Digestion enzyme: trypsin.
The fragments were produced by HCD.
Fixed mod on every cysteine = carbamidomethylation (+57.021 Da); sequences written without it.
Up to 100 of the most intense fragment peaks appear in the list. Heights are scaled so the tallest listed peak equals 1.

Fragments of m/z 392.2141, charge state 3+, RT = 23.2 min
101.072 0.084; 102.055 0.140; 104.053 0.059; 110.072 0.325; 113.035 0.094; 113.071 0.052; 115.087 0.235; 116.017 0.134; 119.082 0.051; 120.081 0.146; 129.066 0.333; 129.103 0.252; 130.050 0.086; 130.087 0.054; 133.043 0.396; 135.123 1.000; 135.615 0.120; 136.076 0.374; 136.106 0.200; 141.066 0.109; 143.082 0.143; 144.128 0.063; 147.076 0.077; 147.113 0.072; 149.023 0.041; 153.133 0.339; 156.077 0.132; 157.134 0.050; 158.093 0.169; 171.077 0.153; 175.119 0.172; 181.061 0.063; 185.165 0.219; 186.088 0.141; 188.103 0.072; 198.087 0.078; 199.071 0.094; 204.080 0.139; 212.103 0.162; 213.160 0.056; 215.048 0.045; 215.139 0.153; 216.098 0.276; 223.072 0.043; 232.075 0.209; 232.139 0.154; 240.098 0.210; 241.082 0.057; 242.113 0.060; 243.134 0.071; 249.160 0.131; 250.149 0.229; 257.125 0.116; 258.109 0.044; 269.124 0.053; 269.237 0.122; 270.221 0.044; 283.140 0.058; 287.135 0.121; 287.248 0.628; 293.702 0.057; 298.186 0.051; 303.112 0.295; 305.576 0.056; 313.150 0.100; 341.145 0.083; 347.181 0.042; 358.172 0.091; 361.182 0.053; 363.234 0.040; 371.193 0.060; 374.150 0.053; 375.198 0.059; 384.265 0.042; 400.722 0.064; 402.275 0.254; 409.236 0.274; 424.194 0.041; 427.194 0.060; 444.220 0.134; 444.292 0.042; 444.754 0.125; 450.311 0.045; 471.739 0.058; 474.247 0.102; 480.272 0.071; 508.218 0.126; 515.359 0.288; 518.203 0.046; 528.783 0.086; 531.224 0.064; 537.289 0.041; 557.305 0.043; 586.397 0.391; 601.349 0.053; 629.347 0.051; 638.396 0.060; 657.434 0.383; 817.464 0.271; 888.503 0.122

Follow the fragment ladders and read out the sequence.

For the precursor at m/z 392.2141 in charge state 3+, the neutral mass is 1173.620 Da.

With water plus a proton (19.018) as the starting point, the y ladder from the C-terminus reads:
y1 175.119: +156.101 = R
y3 402.275: +227.156 = a mass that would fit A + R, or K + V
y5 586.397: +184.122 = a mass that would fit A + L/I
y6 657.434: +71.037 = A
y7 817.464: +160.030 = C(+57.02)
Mass difference, last y ion to MH+: 357.16 = residues not identified by this step

b ions read from the N-terminal end; the starting point is a proton (1.007):
b2 257.125: +256.118 = perhaps Q + Q
b3 358.172: +101.047 = T
b4 518.203: +160.031 = C(+57.02)

Result: [256.118]TCA[184.122][227.156]R, incomplete where a mass is shown.

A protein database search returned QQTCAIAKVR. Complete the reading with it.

The gap of 256.118 is QQ, calculated 256.117.
The gap of 184.122 is IA, calculated 184.121.
The gap of 227.156 is KV, calculated 227.163.
Peptide mass: 1173.629 Da (calculated).

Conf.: fairly confident, 90%
Marked peaks:
101.072  a1
133.043  immonium C(cam)
158.093  y1-17
175.119  y1
240.098  b2-17
257.125  b2
293.702  y5(2+)
341.145  b3-17
358.172  b3
400.722  y7-17(2+)
402.275  y3
409.236  y7(2+)
518.203  b4
586.397  y5
657.434  y6
817.464  y7